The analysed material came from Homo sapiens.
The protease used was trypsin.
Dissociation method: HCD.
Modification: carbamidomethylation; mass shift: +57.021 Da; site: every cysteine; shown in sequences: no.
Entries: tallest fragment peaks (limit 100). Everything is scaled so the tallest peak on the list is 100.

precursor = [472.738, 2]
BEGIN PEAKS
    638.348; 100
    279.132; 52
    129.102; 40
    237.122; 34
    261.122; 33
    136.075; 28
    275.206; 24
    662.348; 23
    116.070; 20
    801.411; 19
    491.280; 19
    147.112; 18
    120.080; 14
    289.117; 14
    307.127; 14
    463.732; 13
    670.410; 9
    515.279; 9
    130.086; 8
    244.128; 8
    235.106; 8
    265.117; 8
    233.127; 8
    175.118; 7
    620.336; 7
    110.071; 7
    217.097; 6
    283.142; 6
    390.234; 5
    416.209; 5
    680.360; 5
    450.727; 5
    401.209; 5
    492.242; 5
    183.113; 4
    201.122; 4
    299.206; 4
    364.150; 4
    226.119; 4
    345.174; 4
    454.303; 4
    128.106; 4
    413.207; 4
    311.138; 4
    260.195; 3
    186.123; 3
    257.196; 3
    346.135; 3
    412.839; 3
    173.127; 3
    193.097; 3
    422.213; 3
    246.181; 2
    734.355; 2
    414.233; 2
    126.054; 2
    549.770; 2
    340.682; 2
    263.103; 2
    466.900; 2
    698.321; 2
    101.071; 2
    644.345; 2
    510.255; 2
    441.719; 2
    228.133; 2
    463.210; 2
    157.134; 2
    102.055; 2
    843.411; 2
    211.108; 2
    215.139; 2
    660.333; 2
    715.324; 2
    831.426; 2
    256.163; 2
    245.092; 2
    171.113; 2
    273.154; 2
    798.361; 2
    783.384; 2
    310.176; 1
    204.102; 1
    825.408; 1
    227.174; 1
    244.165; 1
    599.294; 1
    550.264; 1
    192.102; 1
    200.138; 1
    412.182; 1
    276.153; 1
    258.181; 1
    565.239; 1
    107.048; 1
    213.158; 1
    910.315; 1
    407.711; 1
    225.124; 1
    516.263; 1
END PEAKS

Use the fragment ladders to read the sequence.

Charge 2+ and m/z 472.738 put the neutral mass of the precursor at 943.461 Da.

We read the y series from the C-terminus, starting from water plus a proton (19.018):
y1 147.112: +128.094 = K
y2 275.206: +128.094 = K
y3 390.234: +115.028 = D
y4 491.280: +101.046 = T
y5 638.348: +147.068 = F
y6 801.411: +163.063 = Y
Delta (MH+ - last y): 143.06 = T with the terminal +42.01

b series, N-terminal end first, starting from the mass of a proton (1.007):
b? 307.127: +306.120 = a gap, not read here
b? 798.361: +491.234 = a gap, not read here
Remaining mass between the last b ion and MH+ - H2O: 128.10 = K

The peptide comes out as (ac)-TYFTDKK, calculated mass 943.465 Da.

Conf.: confident, 99%
Explained peaks:
- 147.112: y1+
- 275.206: y2+
- 390.234: y3+
- 491.280: y4+
- 638.348: y5+
- 801.411: y6+
- 401.209: y6++
- 307.127: b2+
- 798.361: b6+
- 129.102: y1-H2O+
- 130.086: y1-NH3+
- 257.196: y2-H2O+
- 258.181: y2-NH3+
- 620.336: y5-H2O+
- 289.117: b2-H2O+
- 116.070: a1+
- 279.132: a2+
- 463.732: precursor-H2O++
- 244.128: internal-DK
- 283.142: internal-YF-CO
- 311.138: internal-YF
- 345.174: internal-TDK
- 346.135: internal-FTD-H2O
- 364.150: internal-FTD
- 412.182: internal-YFT
- 492.242: internal-FTDK
- 120.080: immonium F
- 136.075: immonium Y